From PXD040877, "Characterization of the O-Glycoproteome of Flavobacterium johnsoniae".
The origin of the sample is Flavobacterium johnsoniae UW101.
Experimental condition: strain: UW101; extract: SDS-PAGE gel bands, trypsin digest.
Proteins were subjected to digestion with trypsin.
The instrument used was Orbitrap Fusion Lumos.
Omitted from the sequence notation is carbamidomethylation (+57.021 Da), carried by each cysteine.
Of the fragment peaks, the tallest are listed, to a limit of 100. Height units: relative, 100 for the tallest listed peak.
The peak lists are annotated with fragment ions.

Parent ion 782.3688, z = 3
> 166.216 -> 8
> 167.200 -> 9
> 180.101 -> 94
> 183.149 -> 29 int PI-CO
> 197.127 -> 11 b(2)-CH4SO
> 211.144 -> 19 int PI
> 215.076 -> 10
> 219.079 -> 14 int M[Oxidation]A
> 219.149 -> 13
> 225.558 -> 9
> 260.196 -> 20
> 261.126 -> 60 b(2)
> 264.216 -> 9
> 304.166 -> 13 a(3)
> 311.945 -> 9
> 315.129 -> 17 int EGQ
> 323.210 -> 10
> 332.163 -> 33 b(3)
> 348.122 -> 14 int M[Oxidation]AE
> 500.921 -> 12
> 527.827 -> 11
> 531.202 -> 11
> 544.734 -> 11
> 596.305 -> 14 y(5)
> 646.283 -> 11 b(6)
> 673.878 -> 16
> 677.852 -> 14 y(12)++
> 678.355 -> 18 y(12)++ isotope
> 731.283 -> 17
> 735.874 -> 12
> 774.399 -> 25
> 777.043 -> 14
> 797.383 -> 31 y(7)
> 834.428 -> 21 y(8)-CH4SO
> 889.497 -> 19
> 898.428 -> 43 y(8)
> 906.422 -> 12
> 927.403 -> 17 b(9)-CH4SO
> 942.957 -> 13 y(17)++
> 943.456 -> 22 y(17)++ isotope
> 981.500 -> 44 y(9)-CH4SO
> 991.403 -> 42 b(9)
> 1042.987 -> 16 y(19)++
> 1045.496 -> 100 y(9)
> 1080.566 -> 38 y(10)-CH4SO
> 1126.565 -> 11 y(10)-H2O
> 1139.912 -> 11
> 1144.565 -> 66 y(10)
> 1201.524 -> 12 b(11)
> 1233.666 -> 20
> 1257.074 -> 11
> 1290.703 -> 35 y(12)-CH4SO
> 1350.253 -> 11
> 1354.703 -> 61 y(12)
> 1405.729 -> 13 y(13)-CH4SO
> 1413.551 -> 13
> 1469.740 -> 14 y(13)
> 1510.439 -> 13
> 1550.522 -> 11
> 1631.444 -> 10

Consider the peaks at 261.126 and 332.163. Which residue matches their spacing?
The gap amounts to 71.037; the matching residue is alanine (A) at residue mass 71.037.

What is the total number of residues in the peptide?
21 residues in total.

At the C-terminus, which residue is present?
Lysine, written K.

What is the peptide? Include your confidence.
IM[Oxidation]AEGQETDPIVFTSNSSM[Oxidation]KK - firm, 99%

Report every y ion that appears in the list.
y5, y7, y8, y9, y10, y12, y13, y17 and y19.

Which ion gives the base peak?
Assignment for m/z 1045.496: y(9), i.e. the last 9 residues (FTSNSSMKK), charge 1+.

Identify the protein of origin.
T9SS C-terminal target domain-containing protein (Fjoh_3194, A5FF07), residues 108 to 128.

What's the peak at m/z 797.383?
The peak at m/z 797.383 belongs to y(7), i.e. the last 7 residues (SNSSMKK), charge 1+.